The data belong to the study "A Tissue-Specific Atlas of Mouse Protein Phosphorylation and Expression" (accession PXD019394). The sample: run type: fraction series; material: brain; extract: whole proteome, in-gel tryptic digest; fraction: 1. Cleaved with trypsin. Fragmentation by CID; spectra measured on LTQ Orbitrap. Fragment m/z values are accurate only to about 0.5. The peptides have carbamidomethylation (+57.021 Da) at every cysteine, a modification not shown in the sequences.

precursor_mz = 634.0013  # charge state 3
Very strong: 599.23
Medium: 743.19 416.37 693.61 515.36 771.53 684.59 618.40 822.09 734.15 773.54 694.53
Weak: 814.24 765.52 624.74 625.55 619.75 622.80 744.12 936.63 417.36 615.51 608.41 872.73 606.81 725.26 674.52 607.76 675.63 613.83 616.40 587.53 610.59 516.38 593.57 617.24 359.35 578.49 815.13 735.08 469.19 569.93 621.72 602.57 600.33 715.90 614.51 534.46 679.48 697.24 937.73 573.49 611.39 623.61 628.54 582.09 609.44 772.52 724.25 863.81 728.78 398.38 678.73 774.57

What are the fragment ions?
| m/z | ion |
|---|---|
| 359.35 | y3 |
| 416.37 | y4 |
| 515.36 | y5 |
| 693.61 | b13 2+ |
| 743.19 | b14 2+ |
| 771.53 | b15 2+ |
| 599.23 | y17-H2O 3+ |
| 684.59 | b13-H2O 2+ |
| 417.36 | y4 iso1 |
| 516.38 | y5 iso1 |

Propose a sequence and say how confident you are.
1. SSVSFSCHAPLVLVGSPR, probability 0.90

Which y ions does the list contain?
y3, y4 and y5.

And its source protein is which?
CUB and Sushi multiple domains 2 (Csmd2, V9GX34), residues 3214 to 3231.

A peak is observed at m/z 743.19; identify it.
The peak at m/z 743.19 is the ion b14 2+, which here means the first 14 residues (SSVSFSCHAPLVLV), charge 2+.

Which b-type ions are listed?
b13, b14 and b15.